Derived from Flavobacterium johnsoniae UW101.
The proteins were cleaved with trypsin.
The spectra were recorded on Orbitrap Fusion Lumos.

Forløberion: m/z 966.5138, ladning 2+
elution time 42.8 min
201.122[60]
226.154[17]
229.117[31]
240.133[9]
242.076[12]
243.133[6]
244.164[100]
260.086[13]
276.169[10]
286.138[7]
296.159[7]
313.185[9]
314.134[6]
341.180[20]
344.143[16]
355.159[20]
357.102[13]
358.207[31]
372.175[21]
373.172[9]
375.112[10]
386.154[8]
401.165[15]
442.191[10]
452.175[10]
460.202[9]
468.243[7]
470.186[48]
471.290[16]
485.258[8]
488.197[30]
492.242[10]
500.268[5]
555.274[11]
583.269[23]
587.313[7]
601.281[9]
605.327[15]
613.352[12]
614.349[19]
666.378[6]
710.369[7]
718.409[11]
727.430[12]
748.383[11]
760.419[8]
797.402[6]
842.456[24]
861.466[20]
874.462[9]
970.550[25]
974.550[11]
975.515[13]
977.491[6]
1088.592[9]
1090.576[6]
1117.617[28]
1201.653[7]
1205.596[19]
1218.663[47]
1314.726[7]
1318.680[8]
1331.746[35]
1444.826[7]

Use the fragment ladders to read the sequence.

Since the precursor at m/z 966.5138 has charge 2+, its neutral mass is 1931.013 Da.

We read the y series from the C-terminus, starting from water plus a proton (19.018):
y2 244.164: +225.146 = possibly K + P (order not shown)
y3 358.207: +114.043 = N
y4 471.290: +113.083 = L/I
y5 614.349: +143.059 = E(+14.02)
y6 727.430: +113.081 = L/I
y7 842.456: +115.026 = D
y8 970.550: +128.094 = K
y9 1117.617: +147.067 = F
y10 1218.663: +101.046 = T
y11 1331.746: +113.083 = L/I
y12 1444.826: +113.080 = L/I
What remains between the final y ion and the whole peptide (MH+)? 487.19 = a gap, left open

b ions: N-terminus first, starting mass one proton (1.007):
b2 229.117: +228.110 = possibly D + L/I, or E + V, or M + P (order not shown)
b3 344.143: +115.026 = D
b4 401.165: +57.022 = G
b5 488.197: +87.032 = S
b6 601.281: +113.084 = L/I
b ion 1090.576: +489.295 = a gap, left open
b ion 1205.596: +115.020 = D
b ion 1318.680: +113.084 = L/I

What the steps support is (228.110 Da)DGSLLTFKDLE(me)LN(225.146 Da); they leave the rest open. Each L may be isoleucine.

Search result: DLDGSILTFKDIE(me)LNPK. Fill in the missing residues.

- DL: calculated 228.111, observed 228.110
- PK: calculated 225.148, observed 225.146
Its calculated mass is 1931.025 Da, and the precursor gives 1931.013.

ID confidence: 90%
Matched peaks: a2 (201.122); y2-H2O (226.154); b2 (229.117); internal-DGS-H2O (242.076); y2 (244.164); internal-DGS (260.086); internal-FK (276.169); internal-LDG (286.138); y3-NH3 (341.180); b3 (344.143); y3 (358.207); internal-DIE(me) (372.175); a4 (373.172); b4 (401.165); a5 (460.202); internal-E(me)LNP (468.243); b5-H2O (470.186); y4 (471.290); internal-DIE(me)L (485.258); b5 (488.197); internal-TFKD (492.242); internal-KDIE(me) (500.268); b6-H2O (583.269); b6 (601.281); y5 (614.349); y11++ (666.378); y6 (727.430); b8-H2O (797.402); y7 (842.456); y8 (970.550); b10 (1090.576); y9 (1117.617); b11 (1205.596); y10 (1218.663); y11-NH3 (1314.726); b12 (1318.680); y11 (1331.746); y12 (1444.826)